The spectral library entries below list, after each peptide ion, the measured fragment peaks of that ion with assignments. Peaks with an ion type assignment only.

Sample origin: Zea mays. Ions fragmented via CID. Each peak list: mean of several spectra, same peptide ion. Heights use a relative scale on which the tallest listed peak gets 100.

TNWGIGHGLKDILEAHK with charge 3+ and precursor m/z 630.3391
```text
355.202 [10] [y3];
442.162 [16] [b4-NH3];
484.239 [20] [y4];
597.324 [23] [y5];
624.330 [10] [p-H2O+++];
624.654 [54] [p-NH3+++];
659.358 [34] [y12++];
710.411 [17] [y6];
744.407 [89] [y14++];
828.440 [22] [y15-H2O++];
837.447 [100] [y15++];
894.470 [14] [y16++];
953.524 [9] [y8];
1066.613 [6] [y9]
```
Match confidence: 0.99